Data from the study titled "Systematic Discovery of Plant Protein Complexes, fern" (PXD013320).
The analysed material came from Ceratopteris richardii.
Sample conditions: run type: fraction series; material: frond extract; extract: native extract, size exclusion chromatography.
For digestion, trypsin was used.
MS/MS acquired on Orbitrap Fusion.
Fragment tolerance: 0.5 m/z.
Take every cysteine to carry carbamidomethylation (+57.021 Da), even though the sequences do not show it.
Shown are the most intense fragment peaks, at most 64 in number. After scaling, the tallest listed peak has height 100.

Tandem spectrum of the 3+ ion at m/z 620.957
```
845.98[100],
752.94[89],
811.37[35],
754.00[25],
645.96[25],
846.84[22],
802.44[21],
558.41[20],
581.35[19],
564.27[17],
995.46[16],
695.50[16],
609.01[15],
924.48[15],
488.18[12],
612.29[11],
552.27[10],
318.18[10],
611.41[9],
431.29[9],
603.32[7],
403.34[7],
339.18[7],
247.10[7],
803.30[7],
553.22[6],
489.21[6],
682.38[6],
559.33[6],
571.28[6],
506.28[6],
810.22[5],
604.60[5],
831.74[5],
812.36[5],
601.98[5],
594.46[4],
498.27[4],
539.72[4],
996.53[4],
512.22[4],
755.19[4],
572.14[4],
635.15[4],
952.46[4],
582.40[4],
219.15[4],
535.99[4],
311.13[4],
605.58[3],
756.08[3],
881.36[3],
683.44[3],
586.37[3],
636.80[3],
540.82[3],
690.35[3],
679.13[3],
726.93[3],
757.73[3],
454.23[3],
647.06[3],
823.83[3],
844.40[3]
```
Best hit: GLSVDVEGFNHAMEEAR, probability 98%
PTMs: none | Calculated monoisotopic mass: 1859.8472 Da | Protein match: Alanine--tRNA ligase (KP509_17G026800, A0A8T2SWV6) | Residues: 441-457 | Taxon: Ceratopteris richardii | Residues the ladder does not order: G1-L2, G8-A12, M13-R17
Fragment annotation: 318.18 y(5)^2, 339.18 b(4)-H2O, 431.29 y(11)^3, 454.23 b(5)-H2O, 564.27 y(15)^3, 571.28 b(6), 581.35 y(10)^2, 635.15 y(5), 645.96 y(11)^2, 682.38 b(7)-H2O, 683.44 b(7)-H2O M+1, 695.50 y(12)^2, 752.94 y(13)^2, 802.44 y(14)^2, 845.98 y(15)^2